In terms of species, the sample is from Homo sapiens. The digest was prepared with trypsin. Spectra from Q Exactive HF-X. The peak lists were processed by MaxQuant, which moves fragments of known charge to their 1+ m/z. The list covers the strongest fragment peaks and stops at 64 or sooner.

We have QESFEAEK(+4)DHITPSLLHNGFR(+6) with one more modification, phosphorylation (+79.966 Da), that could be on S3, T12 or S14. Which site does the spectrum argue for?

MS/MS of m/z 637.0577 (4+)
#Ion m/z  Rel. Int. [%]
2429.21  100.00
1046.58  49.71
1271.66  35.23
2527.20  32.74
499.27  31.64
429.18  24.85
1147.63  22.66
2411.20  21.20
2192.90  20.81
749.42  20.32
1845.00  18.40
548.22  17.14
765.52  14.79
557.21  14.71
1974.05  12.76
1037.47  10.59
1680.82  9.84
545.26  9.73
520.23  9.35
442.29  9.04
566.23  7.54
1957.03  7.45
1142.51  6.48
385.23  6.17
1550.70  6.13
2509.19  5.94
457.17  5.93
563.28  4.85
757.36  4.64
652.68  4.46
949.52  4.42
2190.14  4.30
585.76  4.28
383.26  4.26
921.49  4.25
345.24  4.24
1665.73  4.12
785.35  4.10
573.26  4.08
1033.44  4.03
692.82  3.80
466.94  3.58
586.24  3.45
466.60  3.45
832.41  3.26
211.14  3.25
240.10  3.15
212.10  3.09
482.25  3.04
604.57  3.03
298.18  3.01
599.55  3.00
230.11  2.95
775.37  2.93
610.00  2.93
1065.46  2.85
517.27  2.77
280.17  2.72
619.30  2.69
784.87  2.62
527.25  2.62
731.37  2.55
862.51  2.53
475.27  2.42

Position of the modification: S3. Written out: QES(ph)FEAEK(+4)DHITPSLLHNGFR(+6). When tested against b10+++ at 429.18, y10+ at 1147.63 and y16+ at 1845.00, the placement at S3 holds and the placement at T12 does not. Agreement with b10+++ at 429.18, y9+ at 1046.58 and y10+ at 1147.63 is found for S3 but not for S14.

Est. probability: 0.95
Interpreted peaks:
ion	m/z
a2+	230.11
b2-H2O+	240.10
PSL-H2O internal	280.17
PSL internal	298.18
y3+	385.23
b10+++	429.18
y12+++	466.60
y12+++ isotope	466.94
y8++	475.27
y4-NH3+	482.25
y4+	499.27
y5-NH3+	619.30
y6+	749.42
y7+	862.51
y8+	949.52
y9+	1046.58
y10+	1147.63
y16+	1845.00
y17-NH3+	1957.03
y17+	1974.05
y19-H3PO4+	2190.14